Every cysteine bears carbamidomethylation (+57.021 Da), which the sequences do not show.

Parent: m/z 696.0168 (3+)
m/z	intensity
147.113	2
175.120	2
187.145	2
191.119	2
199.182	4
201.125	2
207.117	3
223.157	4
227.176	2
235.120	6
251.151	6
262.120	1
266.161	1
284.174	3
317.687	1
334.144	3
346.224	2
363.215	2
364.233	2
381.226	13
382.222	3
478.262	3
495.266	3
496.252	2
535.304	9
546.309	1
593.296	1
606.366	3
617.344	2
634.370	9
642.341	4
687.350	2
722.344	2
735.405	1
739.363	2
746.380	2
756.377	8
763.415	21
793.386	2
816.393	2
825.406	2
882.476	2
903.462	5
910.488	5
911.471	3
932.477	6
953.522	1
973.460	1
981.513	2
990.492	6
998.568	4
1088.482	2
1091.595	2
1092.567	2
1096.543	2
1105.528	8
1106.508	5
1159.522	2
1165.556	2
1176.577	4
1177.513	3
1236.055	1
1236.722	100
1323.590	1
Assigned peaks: 147.113 [y1+] | 191.119 [y3++] | 199.182 [int. LL-CO] | 223.157 [a2+] | 227.176 [int. LL] | 235.120 [int. PH] | 251.151 [b2+] | 262.120 [int. FN] | 266.161 [y2-H2O+] | 284.174 [y2+] | 317.687 [b6++] | 334.144 [int. FAD] | 346.224 [b3-H2O+] | 363.215 [y3-H2O+] | 364.233 [b3+] | 381.226 [y3+] | 495.266 [y4+] | 535.304 [b5+] | 617.344 [b6-NH3+] | 634.370 [b6+] | 642.341 [y5+] | 739.363 [y6-NH3+] | 746.380 [b7-NH3+] | 756.377 [y6+] | 763.415 [b7+] | 903.462 [y7+] | 910.488 [b8+] | 953.522 [a9+] | 973.460 [y8-NH3+] | 981.513 [b9+] | 990.492 [y8+] | 1088.482 [y9-NH3+] | 1096.543 [b10+] | 1105.528 [y9+] | 1159.522 [y10-NH3+] | 1165.556 [b11-H2O+] | 1323.590 [y11+]
Best hit: HLLNGVEFADSFNFNPHK, very strong
Elemental formula: C96H136N26O27; Explained intensity: 48%; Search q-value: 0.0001; Measured neutral mass: 2085.029 Da; Order not shown by the fragments: H1-L2, N4-G5

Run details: Sample: Homo sapiens. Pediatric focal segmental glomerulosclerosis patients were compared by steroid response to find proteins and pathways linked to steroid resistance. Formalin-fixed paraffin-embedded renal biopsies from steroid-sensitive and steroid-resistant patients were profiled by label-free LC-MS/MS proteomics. Sample conditions: material: kidney biopsy, formalin-fixed paraffin-embedded; clinical group: focal segmental glomerulosclerosis (children). Enzyme: trypsin. Which instrument and fragmentation? Q Exactive HF and HCD.